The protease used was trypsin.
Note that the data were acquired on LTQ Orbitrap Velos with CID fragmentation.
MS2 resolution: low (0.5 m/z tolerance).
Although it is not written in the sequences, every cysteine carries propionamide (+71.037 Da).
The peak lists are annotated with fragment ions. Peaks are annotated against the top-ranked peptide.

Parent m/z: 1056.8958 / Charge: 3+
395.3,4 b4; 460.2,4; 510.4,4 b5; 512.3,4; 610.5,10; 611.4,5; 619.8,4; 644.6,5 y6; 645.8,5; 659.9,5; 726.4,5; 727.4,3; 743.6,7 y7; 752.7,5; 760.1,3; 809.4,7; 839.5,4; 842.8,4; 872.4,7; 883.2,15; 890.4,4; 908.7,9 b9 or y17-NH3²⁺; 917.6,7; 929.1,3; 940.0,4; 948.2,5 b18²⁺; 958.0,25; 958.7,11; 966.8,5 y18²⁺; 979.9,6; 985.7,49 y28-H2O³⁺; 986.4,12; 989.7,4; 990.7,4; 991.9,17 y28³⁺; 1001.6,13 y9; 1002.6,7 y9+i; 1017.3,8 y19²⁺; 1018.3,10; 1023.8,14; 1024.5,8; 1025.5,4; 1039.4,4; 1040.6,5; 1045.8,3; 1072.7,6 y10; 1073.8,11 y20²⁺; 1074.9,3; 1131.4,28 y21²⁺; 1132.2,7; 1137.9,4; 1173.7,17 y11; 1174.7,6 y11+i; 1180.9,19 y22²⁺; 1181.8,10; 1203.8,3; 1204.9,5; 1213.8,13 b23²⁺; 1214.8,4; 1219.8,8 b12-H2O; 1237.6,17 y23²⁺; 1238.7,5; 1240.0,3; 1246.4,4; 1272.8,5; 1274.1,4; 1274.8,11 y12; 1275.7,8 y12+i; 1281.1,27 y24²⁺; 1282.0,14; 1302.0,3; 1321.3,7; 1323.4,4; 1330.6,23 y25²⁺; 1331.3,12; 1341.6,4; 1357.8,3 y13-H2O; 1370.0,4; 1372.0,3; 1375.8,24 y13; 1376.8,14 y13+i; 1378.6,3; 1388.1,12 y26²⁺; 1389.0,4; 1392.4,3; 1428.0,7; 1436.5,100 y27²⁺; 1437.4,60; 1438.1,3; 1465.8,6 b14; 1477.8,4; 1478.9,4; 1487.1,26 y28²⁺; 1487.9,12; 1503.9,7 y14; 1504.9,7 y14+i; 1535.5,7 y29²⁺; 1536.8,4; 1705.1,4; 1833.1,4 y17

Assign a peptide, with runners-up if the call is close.
VPTPDVSLVDLTVEAEKTTTAEEVIAALEK
Confidence: 99%

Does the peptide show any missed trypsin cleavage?
1: after K17.

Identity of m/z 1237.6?
m/z 1237.6 is assigned as y23²⁺, that is, the last 23 residues (LVDLTVEAEKTTTAEEVIAALEK), charge 2+.